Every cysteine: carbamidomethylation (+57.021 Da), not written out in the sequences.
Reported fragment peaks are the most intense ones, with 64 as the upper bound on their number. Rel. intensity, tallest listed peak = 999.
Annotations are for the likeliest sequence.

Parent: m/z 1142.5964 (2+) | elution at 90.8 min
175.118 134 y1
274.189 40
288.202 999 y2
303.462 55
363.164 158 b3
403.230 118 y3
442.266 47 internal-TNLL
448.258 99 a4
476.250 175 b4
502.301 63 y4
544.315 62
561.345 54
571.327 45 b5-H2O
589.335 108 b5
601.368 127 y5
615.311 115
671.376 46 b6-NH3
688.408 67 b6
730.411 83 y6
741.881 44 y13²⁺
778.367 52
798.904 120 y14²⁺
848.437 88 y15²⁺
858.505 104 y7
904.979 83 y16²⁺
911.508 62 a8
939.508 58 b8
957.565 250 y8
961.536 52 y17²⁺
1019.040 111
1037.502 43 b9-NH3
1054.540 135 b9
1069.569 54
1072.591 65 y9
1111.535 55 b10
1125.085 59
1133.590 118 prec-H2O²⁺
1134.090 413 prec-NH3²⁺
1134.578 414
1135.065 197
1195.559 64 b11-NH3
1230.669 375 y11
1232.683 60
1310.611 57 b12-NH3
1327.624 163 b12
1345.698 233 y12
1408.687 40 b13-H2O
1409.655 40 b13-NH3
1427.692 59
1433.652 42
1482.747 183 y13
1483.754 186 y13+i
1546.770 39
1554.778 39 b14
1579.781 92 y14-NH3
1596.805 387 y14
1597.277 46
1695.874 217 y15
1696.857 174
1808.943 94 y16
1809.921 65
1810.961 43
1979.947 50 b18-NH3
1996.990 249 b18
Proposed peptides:
1) FTNLLVNHDGTDVKEVVDLR (prob. 99%)
Modified residues: none | Calculated monoisotopic mass: 2283.1859 Da | Explained intensity: 79% | Bonds covered: 17 of 19 | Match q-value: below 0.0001 | Protein's organism: Bacillus atrophaeus | Observed mass: 2283.178 Da

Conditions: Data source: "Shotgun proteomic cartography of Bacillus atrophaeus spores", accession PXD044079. The sample was obtained from Bacillus atrophaeus ATCC 9372. The sample: strain: ATCC 9372; material: spores; extract: SDS-PAGE single band, trypsin digest. The enzyme used for digestion was trypsin. Acquired on Q Exactive HF.